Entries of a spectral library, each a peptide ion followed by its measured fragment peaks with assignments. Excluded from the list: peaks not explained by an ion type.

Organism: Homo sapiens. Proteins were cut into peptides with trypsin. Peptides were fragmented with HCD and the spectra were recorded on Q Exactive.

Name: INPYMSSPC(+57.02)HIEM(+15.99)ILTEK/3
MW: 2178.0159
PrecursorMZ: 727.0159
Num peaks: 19
129.103 57 y1-H2O
130.087 27 y1-NH3
136.076 63 immonium Y
147.113 51 y1
200.140 32 a2
211.109 39 b2-NH3
228.135 93 b2
377.205 40 y3
651.310 45 y16+++
651.640 60 y16+++ M+1
693.845 62 y11++
737.361 29 y12++
780.877 51 y13++
814.398 35 y14-CH4SO++
846.397 100 y14++
879.454 23 y7
927.928 58 y15++
944.455 45 y16-CH4SO++
976.456 77 y16++
Est. probability: 0.99

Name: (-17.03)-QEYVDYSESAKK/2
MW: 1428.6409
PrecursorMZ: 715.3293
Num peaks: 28
129.103 24 y1-H2O
130.087 6 y1-NH3
136.076 100 immonium Y
147.113 14 y1
200.140 4 int AK
213.088 6 a2
235.145 19 int YV-CO
241.083 9 b2
263.140 6 int YV
275.209 9 y2
346.246 5 y3
376.152 17 a3
378.167 17 int YVD
404.147 45 b3
406.712 4 y7++
433.278 14 y4
464.227 7 y8++
475.220 17 a4
503.215 20 b4
513.761 12 y9++
562.322 7 y5
595.292 9 y10++
618.242 12 b5
649.354 38 y6
812.417 41 y7
909.432 8 y8-H2O
927.444 98 y8
1026.514 19 y9
Est. probability: 0.99

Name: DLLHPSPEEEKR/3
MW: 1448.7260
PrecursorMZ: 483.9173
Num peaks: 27
157.098 10 int PS-CO
175.120 32 y1
185.093 17 int PS
201.124 100 a2
223.156 12 int LH-CO
229.119 32 b2
235.119 16 int HP
251.151 44 int LH
272.149 9 y4-H2O++
303.215 21 y2
370.185 10 y9+++
370.520 11 y9+++ M+1
394.202 40 y6++
432.258 15 y3
437.718 12 y7++
479.263 15 b4
486.245 55 y8++
545.769 21 y9-H2O++
554.775 23 y9++
561.301 30 y4
645.339 9 b6-H2O
663.349 15 b6
690.343 13 y5
787.396 41 y6
874.428 17 y7
953.468 8 y8-H2O
971.482 51 y8
Est. probability: 0.99